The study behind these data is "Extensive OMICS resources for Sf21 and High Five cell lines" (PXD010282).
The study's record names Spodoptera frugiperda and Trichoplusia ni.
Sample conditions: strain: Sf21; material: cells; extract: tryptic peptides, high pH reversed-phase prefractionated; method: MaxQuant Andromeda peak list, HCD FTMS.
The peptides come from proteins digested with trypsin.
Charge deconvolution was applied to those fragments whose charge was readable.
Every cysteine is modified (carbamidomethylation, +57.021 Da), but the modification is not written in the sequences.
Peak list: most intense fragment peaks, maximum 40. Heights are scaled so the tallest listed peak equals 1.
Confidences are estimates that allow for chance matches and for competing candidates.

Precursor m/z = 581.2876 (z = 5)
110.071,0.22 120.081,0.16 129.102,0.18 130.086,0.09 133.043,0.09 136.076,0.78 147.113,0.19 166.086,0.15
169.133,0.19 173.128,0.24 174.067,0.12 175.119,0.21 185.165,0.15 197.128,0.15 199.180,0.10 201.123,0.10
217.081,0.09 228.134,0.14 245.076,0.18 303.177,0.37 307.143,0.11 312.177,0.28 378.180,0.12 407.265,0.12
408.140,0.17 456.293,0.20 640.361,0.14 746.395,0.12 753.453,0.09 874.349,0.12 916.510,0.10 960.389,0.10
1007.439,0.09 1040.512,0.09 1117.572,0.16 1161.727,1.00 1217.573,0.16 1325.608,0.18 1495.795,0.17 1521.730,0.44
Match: VLNHPGQISNGYTPVLDCHTAHIACK 0.90
Molecular formula: C125H196N38O38S2 | Calculated monoisotopic mass: 2901.4014 Da | Precursor mass error: +0.1 ppm | Bond coverage: 7 of 25 | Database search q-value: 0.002 | Observed mass: 2901.402 Da | Residues whose order the peaks leave open: V1-Q7, I8-G11, Y12-T13, P14-V15, L16-I23
Ions assigned: 147.113 y1 | 307.143 y2 | 378.180 y3 | 1325.608 y11 | 1521.730 y13 | 746.395 b7 | 1117.572 b11 | 129.102 y1-H2O | 130.086 y1-NH3 | 185.165 a2 | 110.071 imm(H) | 133.043 imm(C(cam)) | 136.076 imm(Y)